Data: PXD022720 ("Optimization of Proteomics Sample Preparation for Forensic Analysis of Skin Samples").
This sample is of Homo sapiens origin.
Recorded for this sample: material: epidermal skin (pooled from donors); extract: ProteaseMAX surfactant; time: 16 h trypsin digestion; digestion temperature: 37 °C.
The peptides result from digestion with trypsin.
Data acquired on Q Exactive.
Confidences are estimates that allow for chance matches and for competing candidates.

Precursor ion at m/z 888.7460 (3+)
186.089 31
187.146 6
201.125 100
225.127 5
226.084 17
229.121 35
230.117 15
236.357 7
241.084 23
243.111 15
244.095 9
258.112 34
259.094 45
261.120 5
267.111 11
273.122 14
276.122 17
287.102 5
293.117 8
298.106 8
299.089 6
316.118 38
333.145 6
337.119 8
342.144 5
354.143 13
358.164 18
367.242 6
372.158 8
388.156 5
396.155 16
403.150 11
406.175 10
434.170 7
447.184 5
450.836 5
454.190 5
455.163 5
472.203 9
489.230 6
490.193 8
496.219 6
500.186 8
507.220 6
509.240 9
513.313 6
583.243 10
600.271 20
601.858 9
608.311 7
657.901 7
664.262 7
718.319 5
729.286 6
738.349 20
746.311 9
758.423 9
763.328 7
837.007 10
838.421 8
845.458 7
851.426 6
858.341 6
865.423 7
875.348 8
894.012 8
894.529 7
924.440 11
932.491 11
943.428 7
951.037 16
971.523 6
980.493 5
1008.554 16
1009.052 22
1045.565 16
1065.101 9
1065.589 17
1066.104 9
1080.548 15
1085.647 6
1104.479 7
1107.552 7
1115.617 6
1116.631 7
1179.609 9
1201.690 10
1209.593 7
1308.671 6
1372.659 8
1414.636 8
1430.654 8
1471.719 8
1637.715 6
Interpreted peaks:
mz,ion
201.125,a2
259.094,y2-NH3
316.118,y3-NH3
229.121,b2
258.112,y2-H2O
600.271,b5
358.164,b3
276.122,y2
396.155,int(EHE)
273.122,int(SGQ)
354.143,int(ENQ-H2O)
403.150,y4-NH3
583.243,b5-NH3
406.175,int(NQY)
746.311,b6-NH3
472.203,b4
509.240,int(IEHE)
875.348,b7-NH3
1430.654,y13
372.158,int(ENQ)
763.328,b6
333.145,y3
454.190,b4-H2O
Call: DIENQYETQITQIEHEVSSSGQE - probable
Modifications: none
Calculated monoisotopic mass: 2663.1835 Da
Precursor error: +12.3 ppm
Bonds covered: 8 of 22
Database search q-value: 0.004
Source protein: Keratin, type I cytoskeletal 9 (KRT9, P35527)
Measured neutral mass: 2663.216 Da
Peptide ends: one end was not made by the enzyme
Order not shown by the fragments: D1-I2, E7-I10, T11-S20, Q22-E23